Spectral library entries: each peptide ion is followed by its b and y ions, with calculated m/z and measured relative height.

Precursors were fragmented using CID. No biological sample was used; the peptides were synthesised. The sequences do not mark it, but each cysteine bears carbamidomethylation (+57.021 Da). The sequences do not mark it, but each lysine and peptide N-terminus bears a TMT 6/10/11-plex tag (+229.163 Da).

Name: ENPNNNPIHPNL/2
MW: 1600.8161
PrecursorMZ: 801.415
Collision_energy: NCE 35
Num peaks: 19
246.1448 10 y2
343.1976 210 y3
359.2128 50 b1
473.2557 150 b2
480.2565 90 y4
570.3085 20 b3
622.3126 110 y11²⁺
630.3201 999 b9²⁺
678.8466 60 b10²⁺
684.3514 40 b4
690.3933 160 y6
735.8680 370 b11²⁺
912.4373 519 b6
918.4792 10 y8
1009.4901 50 b7
1122.5741 999 b8
1129.5748 50 y10
1243.6178 50 y11
1259.6331 609 b9

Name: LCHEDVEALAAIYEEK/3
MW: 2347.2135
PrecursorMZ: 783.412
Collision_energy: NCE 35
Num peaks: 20
376.2757 170 y1
505.3183 230 y2
556.7658 20 b7²⁺
592.2844 110 b8²⁺
634.3609 280 y3
648.8264 180 b9²⁺
683.3768 20 y10²⁺
684.3450 539 b10²⁺
719.8635 999 b11²⁺
769.3864 20 b4
797.4243 470 y4
857.9372 430 b13²⁺
884.4134 10 b5
910.5083 150 y5
922.4585 569 b14²⁺
923.4752 210 y14²⁺
981.5454 80 y6
983.4818 20 b6
986.9798 500 b15²⁺
1052.5825 40 y7

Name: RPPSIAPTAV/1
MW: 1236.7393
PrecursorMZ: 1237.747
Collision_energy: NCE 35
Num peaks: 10
386.2713 110 b1
387.2238 30 y4
458.2609 10 y5
667.4089 30 b4
755.4298 20 y8
780.4929 70 b5
851.5300 130 b6
852.4825 999 y9
1049.6305 90 b8
1120.6676 250 b9

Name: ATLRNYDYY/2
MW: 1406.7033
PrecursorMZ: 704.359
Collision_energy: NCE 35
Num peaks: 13
301.2073 10 b1
336.2237 20 b4²⁺
345.1445 30 y2
393.2452 30 b5²⁺
402.2550 20 b2
474.7769 20 b6²⁺
515.3391 30 b3
532.2903 999 b7²⁺
613.8220 70 b8²⁺
623.2347 170 y4
671.4402 20 b4
1063.5734 20 b7
1107.5105 20 y8

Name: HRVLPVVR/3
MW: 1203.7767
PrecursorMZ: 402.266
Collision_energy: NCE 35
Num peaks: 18
175.1190 500 y1
235.6579 125 y4²⁺
262.1688 291 b2²⁺
274.1874 83 y2
311.7030 166 b3²⁺
341.7342 83 y6²⁺
367.2291 166 b1
368.2450 416 b4²⁺
373.2558 125 y3
416.7714 208 b5²⁺
419.7847 83 y7²⁺
466.3056 999 b6²⁺
470.3085 666 y4
515.8398 708 b7²⁺
523.3303 125 b2
583.3926 125 y5
682.4610 166 y6
931.6039 83 b6

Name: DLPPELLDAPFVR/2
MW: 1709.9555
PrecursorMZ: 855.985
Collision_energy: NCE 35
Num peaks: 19
345.1971 260 b1
458.2812 270 b2
518.3085 50 y4
555.3340 40 b3
589.3456 999 y5
627.3481 100 y11²⁺
704.3726 30 y6
781.4293 80 b5
817.4567 20 y7
894.5134 40 b6
930.5407 80 y8
1007.5975 30 b7
1059.5834 10 y9
1122.6244 779 b8
1156.6361 80 y10
1193.6615 70 b9
1253.6888 509 y11
1366.7729 100 y12
1536.8511 30 b12

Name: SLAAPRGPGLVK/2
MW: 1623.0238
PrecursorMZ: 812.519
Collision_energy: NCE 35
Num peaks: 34
317.2022 310 b1
376.2757 919 y1
400.2656 10 y6²⁺
413.2608 20 b6²⁺
430.2863 500 b2
441.7716 10 b7²⁺
475.3441 210 y2
478.3161 20 y7²⁺
490.2979 20 b8²⁺
501.3234 919 b3
518.8087 70 b9²⁺
526.8425 310 y8²⁺
562.3611 190 y9²⁺
572.3605 999 b4
575.3507 270 b10²⁺
588.4282 80 y3
597.8796 130 y10²⁺
624.8849 410 b11²⁺
645.4497 80 y4
654.4217 240 y11²⁺
669.4133 40 b5
742.5024 290 y5
799.5239 649 y6
825.5144 330 b6
882.5359 150 b7
955.6250 40 y7
979.5886 50 b8
1036.6101 220 b9
1052.6777 789 y8
1123.7148 440 y9
1149.6942 180 b10
1194.7520 460 y10
1248.7626 649 b11
1307.8361 210 y11

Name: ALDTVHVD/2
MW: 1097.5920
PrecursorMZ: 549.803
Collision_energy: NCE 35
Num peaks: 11
233.1132 10 y2
370.1721 80 y3
433.7503 999 b6²⁺
469.2405 30 y4
483.2845 390 b7²⁺
529.3184 150 b3
570.2882 50 y5
630.3660 40 b4
685.3151 20 y6
729.4344 380 b5
866.4933 30 b6

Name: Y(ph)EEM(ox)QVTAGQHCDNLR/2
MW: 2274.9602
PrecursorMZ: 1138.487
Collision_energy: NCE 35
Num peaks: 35
402.2459 599 y3
473.1999 100 b1
500.2249 20 y8²⁺
517.2729 80 y4
586.2673 40 y10²⁺
602.2424 260 b2
677.3035 320 y5
731.2850 310 b3
800.3392 30 b11²⁺
814.3624 699 y6
878.3204 110 b4
880.3546 30 b12²⁺
902.3911 30 y15²⁺
937.8680 90 b13²⁺
942.4210 350 y7
994.8895 50 b14²⁺
999.4425 769 y8
1006.3790 140 b5
1051.4315 160 b15²⁺
1070.4796 809 y9
1105.4474 999 b6
1171.5272 989 y10
1206.4951 20 b7
1270.5957 350 y11
1277.5322 120 b8
1334.5537 150 b9
1398.6543 290 y12
1462.6123 240 b10
1545.6897 180 y13
1599.6711 140 b11
1674.7323 110 y14
1759.7018 50 b12
1803.7749 90 y15
1874.7288 609 b13
1988.7717 60 b14